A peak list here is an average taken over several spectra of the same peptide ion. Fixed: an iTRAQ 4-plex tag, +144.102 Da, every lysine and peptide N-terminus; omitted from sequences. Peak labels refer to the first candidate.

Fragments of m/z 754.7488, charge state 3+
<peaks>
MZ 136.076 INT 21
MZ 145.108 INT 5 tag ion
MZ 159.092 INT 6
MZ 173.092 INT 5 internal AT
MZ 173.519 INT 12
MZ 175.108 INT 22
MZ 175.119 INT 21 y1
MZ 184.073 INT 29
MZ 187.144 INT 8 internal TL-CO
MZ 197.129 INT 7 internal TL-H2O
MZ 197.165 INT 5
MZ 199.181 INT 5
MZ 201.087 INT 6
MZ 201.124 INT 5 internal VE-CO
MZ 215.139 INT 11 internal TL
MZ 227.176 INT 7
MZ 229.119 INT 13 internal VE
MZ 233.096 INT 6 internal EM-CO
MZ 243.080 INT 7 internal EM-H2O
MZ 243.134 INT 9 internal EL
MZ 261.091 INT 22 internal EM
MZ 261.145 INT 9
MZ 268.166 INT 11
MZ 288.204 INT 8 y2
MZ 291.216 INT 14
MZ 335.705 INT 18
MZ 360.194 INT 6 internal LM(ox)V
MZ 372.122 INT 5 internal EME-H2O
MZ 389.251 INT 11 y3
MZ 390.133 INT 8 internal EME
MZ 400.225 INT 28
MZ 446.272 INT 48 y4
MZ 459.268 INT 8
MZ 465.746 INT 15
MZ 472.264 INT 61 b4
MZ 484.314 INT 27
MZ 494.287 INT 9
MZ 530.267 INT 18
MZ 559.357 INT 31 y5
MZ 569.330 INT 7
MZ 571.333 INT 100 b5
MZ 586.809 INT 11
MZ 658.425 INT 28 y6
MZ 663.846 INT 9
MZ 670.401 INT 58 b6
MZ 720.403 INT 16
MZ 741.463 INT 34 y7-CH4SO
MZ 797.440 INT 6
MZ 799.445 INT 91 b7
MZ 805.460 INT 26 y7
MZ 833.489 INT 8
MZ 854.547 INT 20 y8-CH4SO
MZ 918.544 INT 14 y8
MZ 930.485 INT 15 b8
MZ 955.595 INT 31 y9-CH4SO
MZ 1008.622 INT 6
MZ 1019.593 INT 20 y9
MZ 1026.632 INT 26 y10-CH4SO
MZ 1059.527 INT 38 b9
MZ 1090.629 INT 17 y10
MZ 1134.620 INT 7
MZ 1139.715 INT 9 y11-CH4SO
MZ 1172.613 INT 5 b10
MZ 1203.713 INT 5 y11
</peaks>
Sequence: ANAAVVEMELATLM(ox)VIGTLR
Posterior probability: 99%
Modified residues: oxidation on M14 | Chemical formula: C95[13C]3H172N25[15N]O30S2 | Calculated mass: 2261.2245 Da | Intensity explained: 71% | Cleavages seen: 16 of 19 | Organism: Plasmodium falciparum | Residues whose order the peaks leave open: A1-A4

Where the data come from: Sampled organism(s): Plasmodium falciparum. Ions fragmented via HCD.